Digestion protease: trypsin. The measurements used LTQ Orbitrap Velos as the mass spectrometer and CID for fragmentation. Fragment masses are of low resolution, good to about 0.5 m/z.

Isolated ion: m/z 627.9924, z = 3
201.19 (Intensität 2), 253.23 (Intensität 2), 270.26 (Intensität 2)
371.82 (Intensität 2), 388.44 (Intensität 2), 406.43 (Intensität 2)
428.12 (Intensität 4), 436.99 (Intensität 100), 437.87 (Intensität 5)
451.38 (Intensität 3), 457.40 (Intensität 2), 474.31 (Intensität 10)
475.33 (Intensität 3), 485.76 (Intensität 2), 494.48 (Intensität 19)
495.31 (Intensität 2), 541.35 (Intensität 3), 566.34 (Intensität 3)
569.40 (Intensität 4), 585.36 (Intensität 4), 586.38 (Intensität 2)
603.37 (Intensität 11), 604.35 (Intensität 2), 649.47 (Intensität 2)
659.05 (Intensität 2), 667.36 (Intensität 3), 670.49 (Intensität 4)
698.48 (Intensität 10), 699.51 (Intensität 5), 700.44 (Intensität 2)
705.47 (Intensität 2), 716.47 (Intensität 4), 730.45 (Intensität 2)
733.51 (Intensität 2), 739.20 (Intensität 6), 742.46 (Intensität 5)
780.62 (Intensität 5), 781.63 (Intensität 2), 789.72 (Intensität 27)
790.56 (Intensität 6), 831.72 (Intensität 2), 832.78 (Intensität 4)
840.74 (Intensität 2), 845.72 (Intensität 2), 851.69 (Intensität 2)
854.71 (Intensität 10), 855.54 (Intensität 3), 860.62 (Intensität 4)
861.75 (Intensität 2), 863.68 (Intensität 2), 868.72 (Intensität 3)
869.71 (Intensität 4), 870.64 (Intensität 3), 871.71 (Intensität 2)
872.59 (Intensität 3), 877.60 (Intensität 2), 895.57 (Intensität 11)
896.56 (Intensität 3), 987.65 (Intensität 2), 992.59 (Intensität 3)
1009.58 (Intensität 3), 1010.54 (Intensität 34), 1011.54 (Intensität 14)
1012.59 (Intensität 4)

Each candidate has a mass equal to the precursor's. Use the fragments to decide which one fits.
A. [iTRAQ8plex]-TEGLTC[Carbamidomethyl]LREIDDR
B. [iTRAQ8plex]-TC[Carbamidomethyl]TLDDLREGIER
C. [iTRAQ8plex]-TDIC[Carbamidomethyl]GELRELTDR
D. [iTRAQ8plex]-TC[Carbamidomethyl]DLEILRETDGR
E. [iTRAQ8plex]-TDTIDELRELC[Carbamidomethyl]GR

Chosen: B ([iTRAQ8plex]-TC[Carbamidomethyl]TLDDLREGIER).

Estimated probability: 99%
Matched peaks: 436.99 = y7++; 1010.54 = b6; 789.72 = b11++; 494.48 = y8++; 1011.54 = b6 isotope; 603.37 = y5; 895.57 = b5; 474.31 = y4; 854.71 = b12++; 742.46 = y6-NH3; 780.62 = b4; 585.36 = y5-H2O; 667.36 = b3; 896.56 = b5 isotope; 475.33 = y4 isotope; 872.59 = y7; 566.34 = b2; 659.05 = y11++; 733.51 = b10++; 781.63 = b4 isotope; 649.47 = b3-H2O; 604.35 = y5 isotope; 987.65 = y8